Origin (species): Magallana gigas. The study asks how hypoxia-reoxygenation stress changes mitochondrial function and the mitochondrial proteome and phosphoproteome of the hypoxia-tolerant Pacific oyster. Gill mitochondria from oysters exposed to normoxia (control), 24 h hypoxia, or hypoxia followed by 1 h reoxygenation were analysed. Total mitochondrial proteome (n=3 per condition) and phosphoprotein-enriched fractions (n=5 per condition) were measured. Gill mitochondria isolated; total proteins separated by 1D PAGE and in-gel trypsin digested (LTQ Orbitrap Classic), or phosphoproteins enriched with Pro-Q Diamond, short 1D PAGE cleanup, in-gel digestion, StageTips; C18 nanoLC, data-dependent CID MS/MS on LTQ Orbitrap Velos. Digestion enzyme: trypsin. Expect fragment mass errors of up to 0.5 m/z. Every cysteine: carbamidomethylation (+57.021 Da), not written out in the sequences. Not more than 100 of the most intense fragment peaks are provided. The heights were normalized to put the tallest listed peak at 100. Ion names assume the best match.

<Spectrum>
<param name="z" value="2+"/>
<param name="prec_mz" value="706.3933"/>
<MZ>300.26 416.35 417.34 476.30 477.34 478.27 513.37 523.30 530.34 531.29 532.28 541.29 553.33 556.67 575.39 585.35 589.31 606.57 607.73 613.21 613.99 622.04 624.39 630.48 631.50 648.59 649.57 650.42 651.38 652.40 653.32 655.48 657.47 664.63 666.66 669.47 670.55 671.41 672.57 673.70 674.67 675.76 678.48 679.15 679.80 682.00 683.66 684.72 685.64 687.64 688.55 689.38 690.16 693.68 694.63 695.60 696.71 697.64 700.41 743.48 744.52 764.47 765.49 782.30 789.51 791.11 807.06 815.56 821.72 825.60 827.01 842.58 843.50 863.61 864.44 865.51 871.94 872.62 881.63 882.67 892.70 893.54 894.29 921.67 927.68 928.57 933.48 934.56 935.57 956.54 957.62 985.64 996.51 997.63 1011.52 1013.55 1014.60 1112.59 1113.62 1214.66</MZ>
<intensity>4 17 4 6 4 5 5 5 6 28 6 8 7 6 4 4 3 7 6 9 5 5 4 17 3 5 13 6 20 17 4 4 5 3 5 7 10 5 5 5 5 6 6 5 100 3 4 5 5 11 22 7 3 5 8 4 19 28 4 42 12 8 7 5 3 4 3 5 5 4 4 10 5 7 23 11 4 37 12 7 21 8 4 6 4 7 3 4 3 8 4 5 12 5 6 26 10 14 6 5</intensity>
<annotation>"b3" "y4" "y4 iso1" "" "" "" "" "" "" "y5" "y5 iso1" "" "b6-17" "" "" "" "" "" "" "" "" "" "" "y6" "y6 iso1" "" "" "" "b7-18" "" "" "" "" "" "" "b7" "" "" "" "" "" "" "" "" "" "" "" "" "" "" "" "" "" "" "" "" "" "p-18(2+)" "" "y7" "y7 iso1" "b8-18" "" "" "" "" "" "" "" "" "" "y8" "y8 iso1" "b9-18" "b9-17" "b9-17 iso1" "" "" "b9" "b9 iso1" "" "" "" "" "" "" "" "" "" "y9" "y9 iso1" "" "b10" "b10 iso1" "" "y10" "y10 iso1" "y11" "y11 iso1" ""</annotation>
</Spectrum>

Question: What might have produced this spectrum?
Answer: EGIVGNVLVDPTAK
Match confidence: 0.99

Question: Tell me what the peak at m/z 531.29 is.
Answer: m/z 531.29 represents y5, namely the last 5 residues (DPTAK), charge 1+.

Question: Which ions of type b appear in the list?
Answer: b3, b7, b9 and b10.